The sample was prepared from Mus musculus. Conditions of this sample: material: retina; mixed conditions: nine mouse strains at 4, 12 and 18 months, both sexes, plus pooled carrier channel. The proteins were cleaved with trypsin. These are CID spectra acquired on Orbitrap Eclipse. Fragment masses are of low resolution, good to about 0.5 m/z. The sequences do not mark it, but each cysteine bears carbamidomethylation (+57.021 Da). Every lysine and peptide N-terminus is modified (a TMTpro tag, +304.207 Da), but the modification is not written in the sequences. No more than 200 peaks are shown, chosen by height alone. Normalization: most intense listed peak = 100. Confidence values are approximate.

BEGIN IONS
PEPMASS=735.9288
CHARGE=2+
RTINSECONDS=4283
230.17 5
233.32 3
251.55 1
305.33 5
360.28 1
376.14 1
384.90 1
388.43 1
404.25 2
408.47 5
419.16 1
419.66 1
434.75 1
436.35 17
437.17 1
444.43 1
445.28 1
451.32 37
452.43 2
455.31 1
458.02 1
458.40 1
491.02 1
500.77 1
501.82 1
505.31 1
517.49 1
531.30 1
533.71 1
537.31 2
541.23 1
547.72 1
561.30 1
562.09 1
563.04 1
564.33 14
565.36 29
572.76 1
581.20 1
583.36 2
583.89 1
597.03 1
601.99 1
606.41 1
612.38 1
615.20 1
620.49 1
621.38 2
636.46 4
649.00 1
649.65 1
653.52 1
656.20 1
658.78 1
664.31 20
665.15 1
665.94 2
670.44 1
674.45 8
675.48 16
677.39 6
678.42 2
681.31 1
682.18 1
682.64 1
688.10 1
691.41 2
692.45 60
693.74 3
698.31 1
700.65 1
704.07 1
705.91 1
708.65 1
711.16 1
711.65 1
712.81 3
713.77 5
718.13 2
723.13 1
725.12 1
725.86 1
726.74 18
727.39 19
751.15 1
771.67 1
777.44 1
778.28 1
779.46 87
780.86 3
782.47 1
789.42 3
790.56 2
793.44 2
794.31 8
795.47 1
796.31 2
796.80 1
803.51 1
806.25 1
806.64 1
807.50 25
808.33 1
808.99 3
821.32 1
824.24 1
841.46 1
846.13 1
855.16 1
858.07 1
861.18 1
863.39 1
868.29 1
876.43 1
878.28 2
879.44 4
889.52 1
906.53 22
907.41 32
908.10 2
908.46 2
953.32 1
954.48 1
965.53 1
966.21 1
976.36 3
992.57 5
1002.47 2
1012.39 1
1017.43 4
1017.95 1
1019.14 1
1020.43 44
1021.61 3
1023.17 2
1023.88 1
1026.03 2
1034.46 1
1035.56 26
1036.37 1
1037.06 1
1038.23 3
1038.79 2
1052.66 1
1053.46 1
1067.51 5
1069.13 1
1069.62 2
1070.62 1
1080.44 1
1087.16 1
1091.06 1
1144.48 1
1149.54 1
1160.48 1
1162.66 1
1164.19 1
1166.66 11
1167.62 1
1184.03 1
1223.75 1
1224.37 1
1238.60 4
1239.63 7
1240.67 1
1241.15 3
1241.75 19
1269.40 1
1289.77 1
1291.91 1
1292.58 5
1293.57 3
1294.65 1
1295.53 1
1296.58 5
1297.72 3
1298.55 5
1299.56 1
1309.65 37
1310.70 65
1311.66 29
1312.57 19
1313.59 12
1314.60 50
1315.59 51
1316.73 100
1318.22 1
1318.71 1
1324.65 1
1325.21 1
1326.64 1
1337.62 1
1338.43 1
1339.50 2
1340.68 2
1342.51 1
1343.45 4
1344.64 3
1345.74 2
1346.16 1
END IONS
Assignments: 436.35 (b1); 437.17 (b1 isotope); 451.32 (y1); 452.43 (y1 isotope); 537.31 (a2); 564.33 (y2); 565.36 (b2); 636.46 (a3); 664.31 (b3); 665.15 (b3 isotope); 674.45 (y3-H2O); 675.48 (y3-NH3); 692.45 (y3); 726.74 (precursor-H2O++); 779.46 (b4); 789.42 (y4-H2O); 790.56 (y4-H2O isotope); 807.50 (y4); 808.33 (y4 isotope); 879.44 (a5); 906.53 (y5); 907.41 (b5); 992.57 (a6); 1020.43 (b6); 1021.61 (b6 isotope); 1035.56 (y6); 1036.37 (y6 isotope)
Candidate sequences:
#1 MEVDQLK (99%)
Modifications: only the fixed ones
Chemical formula: C52[13C]14H113N11[15N]4O19S
Matched intensity: 42%
Bond coverage: 6 of 6
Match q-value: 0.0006
From protein: Guanine nucleotide-binding protein G(T) subunit gamma-T1 (Gngt1, Q61012)
Location: 17-23
Organism: Mus musculus
Measured neutral mass: 1469.843 Da